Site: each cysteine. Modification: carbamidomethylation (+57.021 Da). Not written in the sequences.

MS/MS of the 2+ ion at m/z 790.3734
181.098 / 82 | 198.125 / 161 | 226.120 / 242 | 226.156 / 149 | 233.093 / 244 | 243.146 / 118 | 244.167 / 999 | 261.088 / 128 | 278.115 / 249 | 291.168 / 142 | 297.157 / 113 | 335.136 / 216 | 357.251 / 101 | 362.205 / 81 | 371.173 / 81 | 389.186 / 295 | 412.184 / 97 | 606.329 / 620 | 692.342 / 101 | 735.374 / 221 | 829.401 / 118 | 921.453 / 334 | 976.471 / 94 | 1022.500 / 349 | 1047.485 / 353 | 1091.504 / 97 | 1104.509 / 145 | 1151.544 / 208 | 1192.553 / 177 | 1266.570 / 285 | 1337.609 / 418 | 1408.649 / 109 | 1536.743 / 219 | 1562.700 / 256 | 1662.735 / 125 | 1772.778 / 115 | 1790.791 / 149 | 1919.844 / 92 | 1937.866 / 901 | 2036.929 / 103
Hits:
1. K(carb)AADETWEPFASGK (75%)
2. (carb)-KAADETWEPFASGK (10%)
Same sequence; the site is what is uncertain.
Fragment matches for the first candidate:
* 226.120 = b2-NH3
* 243.146 = b2
* 291.168 = y3
* 297.157 = b3-NH3
* 362.205 = y4
* 412.184 = b4-NH3
* 606.329 = y6
* 735.374 = y7
* 921.453 = y8
* 1022.500 = y9
* 1151.544 = y10
* 1266.570 = y11
* 1337.609 = y12
* 1408.649 = y13

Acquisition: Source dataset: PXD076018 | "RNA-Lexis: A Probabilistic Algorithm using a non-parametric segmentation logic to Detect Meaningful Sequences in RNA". Organism: Homo sapiens. The protease here was trypsin. The instrument in this experiment was Orbitrap Exploris 480. These are deconvoluted peaks, so an ion of higher charge, the precursor included, can appear at its 1+ m/z.